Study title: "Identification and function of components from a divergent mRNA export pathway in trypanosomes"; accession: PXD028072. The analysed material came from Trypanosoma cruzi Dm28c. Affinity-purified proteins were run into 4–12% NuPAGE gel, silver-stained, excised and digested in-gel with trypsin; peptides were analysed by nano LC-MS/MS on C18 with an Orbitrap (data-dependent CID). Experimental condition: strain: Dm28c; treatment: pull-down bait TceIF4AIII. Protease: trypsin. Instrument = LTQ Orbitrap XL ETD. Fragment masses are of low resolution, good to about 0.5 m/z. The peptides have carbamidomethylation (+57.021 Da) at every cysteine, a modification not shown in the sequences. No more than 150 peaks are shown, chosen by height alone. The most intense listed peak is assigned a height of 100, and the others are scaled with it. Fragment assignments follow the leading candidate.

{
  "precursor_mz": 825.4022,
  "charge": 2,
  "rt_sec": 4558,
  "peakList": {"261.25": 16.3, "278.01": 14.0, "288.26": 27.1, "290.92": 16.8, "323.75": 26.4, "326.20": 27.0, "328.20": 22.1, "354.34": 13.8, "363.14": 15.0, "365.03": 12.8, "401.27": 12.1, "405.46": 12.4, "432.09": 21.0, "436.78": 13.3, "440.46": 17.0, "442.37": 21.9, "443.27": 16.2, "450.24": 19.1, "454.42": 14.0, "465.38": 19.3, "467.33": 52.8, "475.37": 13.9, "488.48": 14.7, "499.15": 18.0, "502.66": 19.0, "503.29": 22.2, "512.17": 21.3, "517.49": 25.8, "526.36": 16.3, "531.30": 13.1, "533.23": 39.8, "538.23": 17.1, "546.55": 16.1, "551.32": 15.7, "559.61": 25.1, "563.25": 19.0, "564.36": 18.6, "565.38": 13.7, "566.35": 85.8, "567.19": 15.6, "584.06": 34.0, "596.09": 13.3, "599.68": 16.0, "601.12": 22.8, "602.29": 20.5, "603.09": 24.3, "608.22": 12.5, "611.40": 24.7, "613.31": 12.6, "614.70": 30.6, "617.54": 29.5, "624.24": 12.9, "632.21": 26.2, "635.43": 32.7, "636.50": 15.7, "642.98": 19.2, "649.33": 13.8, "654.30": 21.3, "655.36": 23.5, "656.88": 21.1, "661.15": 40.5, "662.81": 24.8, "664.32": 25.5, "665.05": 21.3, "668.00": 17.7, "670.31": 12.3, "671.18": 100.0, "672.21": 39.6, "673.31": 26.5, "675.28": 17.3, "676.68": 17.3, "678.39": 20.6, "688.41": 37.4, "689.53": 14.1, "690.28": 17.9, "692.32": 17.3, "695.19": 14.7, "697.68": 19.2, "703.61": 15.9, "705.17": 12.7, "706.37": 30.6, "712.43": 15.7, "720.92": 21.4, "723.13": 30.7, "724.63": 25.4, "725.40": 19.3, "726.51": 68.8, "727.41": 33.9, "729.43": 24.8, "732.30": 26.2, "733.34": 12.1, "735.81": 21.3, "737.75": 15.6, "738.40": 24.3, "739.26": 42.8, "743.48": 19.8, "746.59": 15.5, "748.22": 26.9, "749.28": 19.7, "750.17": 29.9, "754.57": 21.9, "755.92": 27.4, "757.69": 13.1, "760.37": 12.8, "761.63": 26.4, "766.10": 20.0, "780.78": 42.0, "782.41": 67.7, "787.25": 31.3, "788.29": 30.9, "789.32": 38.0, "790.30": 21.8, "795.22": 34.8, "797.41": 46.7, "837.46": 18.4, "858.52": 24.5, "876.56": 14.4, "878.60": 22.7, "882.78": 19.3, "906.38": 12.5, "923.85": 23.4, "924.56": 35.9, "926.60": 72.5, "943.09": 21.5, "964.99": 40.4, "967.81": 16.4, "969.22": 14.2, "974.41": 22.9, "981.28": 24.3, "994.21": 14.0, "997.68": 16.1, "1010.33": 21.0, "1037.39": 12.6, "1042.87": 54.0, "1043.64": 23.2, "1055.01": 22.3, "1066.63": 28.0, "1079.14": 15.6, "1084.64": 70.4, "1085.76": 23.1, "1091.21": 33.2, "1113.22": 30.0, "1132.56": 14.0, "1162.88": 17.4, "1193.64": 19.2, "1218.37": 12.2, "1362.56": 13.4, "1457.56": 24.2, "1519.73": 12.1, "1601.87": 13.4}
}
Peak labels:
288.26 → y2
726.51 → y5
926.60 → y7
997.68 → y8
1084.64 → y9
354.34 → b3
467.33 → b4
837.46 → b8
924.56 → b9
450.24 → b4-NH3
635.43 → b6-H2O
326.20 → a3
566.35 → y4 or b5
1066.63 → b10-H2O or y9-H2O
727.41 → y5+i
1085.76 → y9+i
Assignment: (+27.99)-NNPLVSALSCYDLR
Conf.: high, 85%
Modifications: formylation on the N-terminus
Error: +1.2 ppm
Share of listed intensity explained: 17%
Cleavages seen: 8 of 13
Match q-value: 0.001
From protein: Malate dehydrogenase (TCDM_04026, V5BHN5)
Residues: 31-44
Species: Trypanosoma cruzi
Observed mass: 1648.790 Da
Order not shown by the fragments: N1-P3, C10-D12, L13-R14